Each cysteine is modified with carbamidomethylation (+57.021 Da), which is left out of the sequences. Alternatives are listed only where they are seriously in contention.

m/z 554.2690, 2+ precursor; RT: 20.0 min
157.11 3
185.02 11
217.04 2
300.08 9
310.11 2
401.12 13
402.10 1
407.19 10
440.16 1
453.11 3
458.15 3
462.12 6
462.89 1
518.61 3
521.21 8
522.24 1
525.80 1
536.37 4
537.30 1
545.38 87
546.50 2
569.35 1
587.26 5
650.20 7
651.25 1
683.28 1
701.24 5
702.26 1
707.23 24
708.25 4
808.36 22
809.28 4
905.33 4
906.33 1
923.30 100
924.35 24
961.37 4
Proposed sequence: AIDTGENPYK [almost certain, 99%]
Modified residues: none
Elemental formula: C48H74N12O18
Monoisotopic mass: 1106.5244 Da
Precursor mass error: -0.9 ppm
Backbone bonds with an ion: 9 of 9
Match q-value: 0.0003
Order taken from the database: none
Assignments: a2 at 157.11, b2 at 185.02, b3 at 300.08, y2 at 310.11, b4 at 401.12, b4 isotope at 402.10, y3 at 407.19, b5-H2O at 440.16, y8-H2O++ at 453.11, b5 at 458.15, y8++ at 462.12, y9++ at 518.61, y4 at 521.21, y4 isotope at 522.24, parent-H2O++ at 545.38, b6 at 587.26, y5 at 650.20, y5 isotope at 651.25, b7-H2O at 683.28, b7 at 701.24, b7 isotope at 702.26, y6 at 707.23, y6 isotope at 708.25, y7 at 808.36, y7 isotope at 809.28, y8-H2O at 905.33, y8 at 923.30, y8 isotope at 924.35, b9 at 961.37

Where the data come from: Conditions of this sample: run type: standard; material: synthetic tryptic peptide pool. Measured on Orbitrap Fusion ETD (CID). Fragments were measured at unit resolution, so match them within 0.5 m/z. No biological sample was used; the peptides were synthesised.